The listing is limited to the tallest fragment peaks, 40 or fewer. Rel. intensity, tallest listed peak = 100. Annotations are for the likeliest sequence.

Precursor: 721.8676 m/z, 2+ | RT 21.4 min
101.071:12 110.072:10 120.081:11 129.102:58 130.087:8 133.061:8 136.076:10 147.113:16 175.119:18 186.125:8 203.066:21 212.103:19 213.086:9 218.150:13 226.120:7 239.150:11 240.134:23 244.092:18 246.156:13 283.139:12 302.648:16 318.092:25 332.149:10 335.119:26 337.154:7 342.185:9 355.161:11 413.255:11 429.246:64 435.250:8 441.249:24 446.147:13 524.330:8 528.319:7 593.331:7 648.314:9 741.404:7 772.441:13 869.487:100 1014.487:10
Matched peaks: 869.487 [y8] | 429.246 [y4] | 129.102 [y1-H2O] | 318.092 [b3] | 441.249 [internal PPFV] | 203.066 [b2] | 212.103 [internal PN] | 244.092 [internal DQ] | 147.113 [y1] | 772.441 [y7] | 446.147 [b4] | 218.150 [y2] | 283.139 [internal PNA] | 101.071 [imm. Q] | 120.081 [imm. F] | 1014.487 [b9] | 130.087 [y1-NH3] | 435.250 [y8++] | 528.319 [y5]
Proposed sequence: SDDQKPPFVPNAK
Reliability: 99%
Precursor mass error: +0.3 ppm | Share of listed intensity explained: 65% | From protein: Protein GPR107 (EmuJ_000139800, A0A087VZD9) | Residues: 180-192 | Species: Echinococcus multilocularis | Neutral mass: 1441.721 Da | Order not shown by the fragments: S1-D2, P7-F8, P10-N11

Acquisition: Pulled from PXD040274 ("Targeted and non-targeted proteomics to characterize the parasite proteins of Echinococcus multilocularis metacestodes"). Organism of origin: Echinococcus multilocularis. Experimental condition: material: metacestode vesicle tissue; method: nanoLC C18, Q Exactive, data-dependent label-free. Digestion enzyme: trypsin. Fragmented by HCD.